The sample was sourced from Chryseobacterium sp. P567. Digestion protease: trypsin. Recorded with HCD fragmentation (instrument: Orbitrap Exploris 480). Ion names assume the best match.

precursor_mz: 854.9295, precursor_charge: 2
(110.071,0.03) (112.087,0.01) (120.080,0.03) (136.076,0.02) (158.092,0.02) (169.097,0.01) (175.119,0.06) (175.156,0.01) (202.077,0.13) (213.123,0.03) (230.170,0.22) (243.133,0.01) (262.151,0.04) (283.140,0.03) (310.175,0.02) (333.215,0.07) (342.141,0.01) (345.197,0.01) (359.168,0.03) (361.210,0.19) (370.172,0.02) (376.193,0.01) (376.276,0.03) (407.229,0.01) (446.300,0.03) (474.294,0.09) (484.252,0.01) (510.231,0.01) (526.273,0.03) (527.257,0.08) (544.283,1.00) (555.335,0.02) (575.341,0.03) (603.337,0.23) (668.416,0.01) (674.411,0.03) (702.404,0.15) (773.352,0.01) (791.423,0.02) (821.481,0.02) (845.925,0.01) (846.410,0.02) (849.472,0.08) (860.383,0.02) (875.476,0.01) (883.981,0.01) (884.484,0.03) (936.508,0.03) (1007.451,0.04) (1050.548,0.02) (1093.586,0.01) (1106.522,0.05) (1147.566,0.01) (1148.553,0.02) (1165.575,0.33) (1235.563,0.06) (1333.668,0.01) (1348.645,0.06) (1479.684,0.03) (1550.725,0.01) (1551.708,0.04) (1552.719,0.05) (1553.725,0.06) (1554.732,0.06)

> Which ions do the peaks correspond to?
544.283: y5, 1165.575: b8, 603.337: b3, 230.170: cleaved tag, 361.210: b1, 702.404: b4, 474.294: b2, 849.472: b5, 527.257: y5-NH3, 333.215: a1, 175.119: y1, 1348.645: y12, 1235.563: y11, 1106.522: y10, 1007.451: y9, 262.151: y2, 359.168: y3-NH3, 283.140: internal PAN, 936.508: b6, 120.080: imm F, 674.411: a4, 446.300: a2, 575.341: a3, 526.273: y5-H2O, 1050.548: b7, 860.383: y8, 846.410: parent-NH3++, 1148.553: b8-NH3, 370.172: internal PANS, 821.481: a5, 158.092: y1-NH3, 1147.566: b8-H2O, 169.097: internal PA, 376.193: y3, 845.925: parent-H2O++, 243.133: internal IE, 773.352: y7, 112.087: imm R-NH3, 1333.668: b10

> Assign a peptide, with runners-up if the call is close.
[TMT6plex]-MIEVFSNDPANSR (confident)